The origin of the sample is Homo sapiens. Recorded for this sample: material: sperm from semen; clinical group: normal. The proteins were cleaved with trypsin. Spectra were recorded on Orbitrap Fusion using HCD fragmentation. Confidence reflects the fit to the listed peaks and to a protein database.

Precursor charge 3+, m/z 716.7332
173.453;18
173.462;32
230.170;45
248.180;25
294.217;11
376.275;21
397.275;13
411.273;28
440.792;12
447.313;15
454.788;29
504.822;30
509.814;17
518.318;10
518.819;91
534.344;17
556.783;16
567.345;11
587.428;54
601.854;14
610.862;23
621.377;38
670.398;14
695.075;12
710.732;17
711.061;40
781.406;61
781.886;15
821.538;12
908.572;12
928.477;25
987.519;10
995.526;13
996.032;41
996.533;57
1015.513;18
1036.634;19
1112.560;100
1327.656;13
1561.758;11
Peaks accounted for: 1112.560 is y8 | 518.819 is b5^2 | 781.406 is y5 | 587.428 is b1 | 230.170 is whole tag | 711.061 is prec-NH3^3 | 621.377 is y4 | 454.788 is b4^2 | 411.273 is b3^2 | 928.477 is y6 | 610.862 is b7^2 | 376.275 is y1 | 1036.634 is b5 | 1015.513 is y7 | 534.344 is y3 | 509.814 is b5-H2O^2 | 710.732 is prec-H2O^3 | 556.783 is y8^2 | 447.313 is y2 | 601.854 is b7-H2O^2 | 1327.656 is y10 | 821.538 is b3 | 908.572 is b4 | 567.345 is b6^2 | 1561.758 is y12 | 294.217 is b1^2
Hits:
#1 (+229.16)-K(+229.16)PHSQPSFC(+57.02)SSAK(+229.16)	very strong
Modifications: a TMT 6/10/11-plex tag on the N-terminus, a TMT 6/10/11-plex tag on K1, carbamidomethylation on C9 and a TMT 6/10/11-plex tag on K13
Formula: C86[13C]12H157N22[15N]3O26S
Theoretical neutral mass: 2147.1766 Da
Matched intensity: 71%
Bonds covered: 11 of 12
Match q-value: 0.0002
Observed mass: 2147.178 Da